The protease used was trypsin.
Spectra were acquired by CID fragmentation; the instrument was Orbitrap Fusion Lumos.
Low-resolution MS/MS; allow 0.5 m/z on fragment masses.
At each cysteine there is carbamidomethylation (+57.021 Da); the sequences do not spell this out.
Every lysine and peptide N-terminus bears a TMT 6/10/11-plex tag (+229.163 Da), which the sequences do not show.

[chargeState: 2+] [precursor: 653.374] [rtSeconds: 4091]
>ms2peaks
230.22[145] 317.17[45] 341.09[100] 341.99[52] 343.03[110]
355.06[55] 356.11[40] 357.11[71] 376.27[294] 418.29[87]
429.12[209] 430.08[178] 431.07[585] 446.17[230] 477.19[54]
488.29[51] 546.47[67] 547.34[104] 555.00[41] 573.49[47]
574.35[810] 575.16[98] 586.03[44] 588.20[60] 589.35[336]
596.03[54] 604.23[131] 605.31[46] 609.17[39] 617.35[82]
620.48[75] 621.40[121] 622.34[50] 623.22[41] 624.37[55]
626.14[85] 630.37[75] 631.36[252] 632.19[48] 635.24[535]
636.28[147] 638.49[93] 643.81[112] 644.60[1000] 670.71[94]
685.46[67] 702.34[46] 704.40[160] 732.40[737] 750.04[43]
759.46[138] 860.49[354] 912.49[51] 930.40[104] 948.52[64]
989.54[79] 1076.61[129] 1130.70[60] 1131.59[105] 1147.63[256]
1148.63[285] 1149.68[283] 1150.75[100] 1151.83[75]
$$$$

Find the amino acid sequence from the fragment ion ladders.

Neutral mass 1304.733 Da (precursor m/z 653.374, 2+).

The y ladder begins at 19.018 (water plus a proton) and is read from the C-terminus:
y1 376.27: +357.25 = K(+229.16)
y2 477.19: +100.92 = T
y3 574.35: +97.16 = P
y4 702.34: +127.99 = Q
y5 759.46: +57.12 = G
y6 860.49: +101.03 = T
y7 989.54: +129.05 = E
From the final y ion to the full peptide (MH+): 316.20 = S with the terminal +229.16

Starting from a proton (1.007), the b series reads from the N-terminus:
b1 317.17: +316.16 = S with the terminal +229.16
b2 446.17: +129.00 = E
b3 547.34: +101.17 = T
b4 604.23: +56.89 = G
b5 732.40: +128.17 = Q
b7 930.40: +198.00 = maybe P + T, or V + V; order not shown
Final b -> MH+ less water: 357.33 = K(+229.16)

SETGQPTK, calculated mass 1304.734 Da, is the peptide that was matched.

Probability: 0.99
Annotated peaks:
376.27 → y1
477.19 → y2
574.35 → y3
702.34 → y4
759.46 → y5
860.49 → y6
431.07 → y6(2+)
989.54 → y7
317.17 → b1
446.17 → b2
547.34 → b3
604.23 → b4
732.40 → b5
930.40 → b7
685.46 → y4-NH3
912.49 → b7-H2O
418.29 → a2
704.40 → a5
644.60 → p-H2O(2+)
575.16 → y3 isotope
605.31 → b4 isotope